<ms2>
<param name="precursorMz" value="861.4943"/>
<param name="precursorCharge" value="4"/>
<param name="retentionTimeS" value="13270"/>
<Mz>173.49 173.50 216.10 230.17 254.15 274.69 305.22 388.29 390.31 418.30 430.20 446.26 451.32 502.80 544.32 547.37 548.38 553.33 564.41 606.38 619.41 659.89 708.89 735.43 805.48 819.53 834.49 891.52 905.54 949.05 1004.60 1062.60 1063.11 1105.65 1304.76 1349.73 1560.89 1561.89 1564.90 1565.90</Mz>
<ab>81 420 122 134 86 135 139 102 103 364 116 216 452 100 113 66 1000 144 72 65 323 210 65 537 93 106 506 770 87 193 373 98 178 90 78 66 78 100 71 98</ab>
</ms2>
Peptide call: [TMTpro]-ISTEVGITNVDLSTVDK[TMTpro]DQSIAPK[TMTpro]
Estimated confidence: 0.99
Close rivals: -
Formula: C132[13C]21H259N31[15N]6O50; Theoretical neutral mass: 3441.9388 Da; Mass error: +2.7 ppm; Matched intensity: 71%; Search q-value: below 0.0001; Organism: Mus musculus
Marked peaks:
  216.10 TN internal
  274.69 y2^2+
  305.22 tag ion
  390.31 a1
  418.30 b1
  430.20 TNVD internal
  451.32 y1
  548.38 y2
  606.38 b3
  619.41 y3
  735.43 b4
  805.48 y9^2+
  819.53 y5
  834.49 b5
  891.52 b6
  905.54 y11^2+
  949.05 y12^2+
  1004.60 b7
  1063.11 y14^2+
  1105.65 b8

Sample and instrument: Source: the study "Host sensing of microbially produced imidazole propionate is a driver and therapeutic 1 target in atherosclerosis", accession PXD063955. The sample analysed here came from Mus musculus. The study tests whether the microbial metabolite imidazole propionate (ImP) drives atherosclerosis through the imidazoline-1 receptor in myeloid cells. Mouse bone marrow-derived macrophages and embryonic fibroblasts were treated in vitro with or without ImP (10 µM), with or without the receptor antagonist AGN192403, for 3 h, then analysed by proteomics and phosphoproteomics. Enzyme: trypsin. For these measurements the instrument was Orbitrap Fusion and fragmentation was done by HCD.